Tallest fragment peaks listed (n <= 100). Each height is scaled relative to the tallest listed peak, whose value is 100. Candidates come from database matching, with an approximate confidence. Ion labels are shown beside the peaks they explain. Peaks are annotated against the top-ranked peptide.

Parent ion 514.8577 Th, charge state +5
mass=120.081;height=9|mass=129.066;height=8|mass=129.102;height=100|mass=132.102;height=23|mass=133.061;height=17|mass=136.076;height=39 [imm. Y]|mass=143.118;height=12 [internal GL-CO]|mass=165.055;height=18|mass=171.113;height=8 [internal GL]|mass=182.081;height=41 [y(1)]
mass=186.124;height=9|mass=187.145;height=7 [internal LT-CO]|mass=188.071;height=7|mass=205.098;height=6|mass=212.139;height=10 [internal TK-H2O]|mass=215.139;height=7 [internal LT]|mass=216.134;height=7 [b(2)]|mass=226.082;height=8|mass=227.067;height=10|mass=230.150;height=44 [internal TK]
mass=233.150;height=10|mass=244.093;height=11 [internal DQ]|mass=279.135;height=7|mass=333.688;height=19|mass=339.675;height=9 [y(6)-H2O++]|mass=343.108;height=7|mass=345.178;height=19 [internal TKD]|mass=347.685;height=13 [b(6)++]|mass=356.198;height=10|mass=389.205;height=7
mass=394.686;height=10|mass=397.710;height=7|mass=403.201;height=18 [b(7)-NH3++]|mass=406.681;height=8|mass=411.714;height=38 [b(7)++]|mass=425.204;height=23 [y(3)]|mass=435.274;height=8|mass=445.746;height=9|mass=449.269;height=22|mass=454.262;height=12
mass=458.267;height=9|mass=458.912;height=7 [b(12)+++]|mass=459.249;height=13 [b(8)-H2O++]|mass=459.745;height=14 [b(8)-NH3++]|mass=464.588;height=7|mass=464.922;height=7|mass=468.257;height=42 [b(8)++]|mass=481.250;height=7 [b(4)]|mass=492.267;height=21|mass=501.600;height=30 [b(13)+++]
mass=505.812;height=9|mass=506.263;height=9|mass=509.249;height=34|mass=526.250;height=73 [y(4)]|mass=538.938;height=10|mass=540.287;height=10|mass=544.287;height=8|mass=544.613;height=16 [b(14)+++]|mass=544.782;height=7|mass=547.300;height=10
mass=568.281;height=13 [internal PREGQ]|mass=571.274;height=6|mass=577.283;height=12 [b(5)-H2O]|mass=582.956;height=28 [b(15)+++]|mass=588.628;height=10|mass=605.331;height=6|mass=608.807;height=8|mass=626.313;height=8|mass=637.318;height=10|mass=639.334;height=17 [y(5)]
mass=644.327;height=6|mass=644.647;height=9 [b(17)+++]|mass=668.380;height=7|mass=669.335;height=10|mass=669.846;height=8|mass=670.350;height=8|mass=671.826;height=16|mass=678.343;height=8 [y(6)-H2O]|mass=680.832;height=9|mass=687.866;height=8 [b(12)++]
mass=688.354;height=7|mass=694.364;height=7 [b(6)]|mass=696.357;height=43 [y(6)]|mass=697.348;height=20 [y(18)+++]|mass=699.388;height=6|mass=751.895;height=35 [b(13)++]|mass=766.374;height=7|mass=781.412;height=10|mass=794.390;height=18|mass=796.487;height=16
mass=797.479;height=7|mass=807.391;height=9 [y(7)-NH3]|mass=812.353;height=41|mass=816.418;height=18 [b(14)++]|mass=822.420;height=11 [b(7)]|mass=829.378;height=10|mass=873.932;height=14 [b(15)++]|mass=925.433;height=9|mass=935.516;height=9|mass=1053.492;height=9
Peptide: SKHQNVQLPREGQEDQGLTKDY
ID confidence: confident
Modified residues: none
Monoisotopic mass: 2569.2521 Da
Error: +0.0 ppm
Explained intensity: 50%
Source protein: Polypyrimidine tract-binding protein 1 (PTBP1, P26599)
Precursor neutral mass: 2569.252 Da

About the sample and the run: The sample was taken from Homo sapiens. Peptides were produced with chymotrypsin as the protease. Setup: Q Exactive, HCD.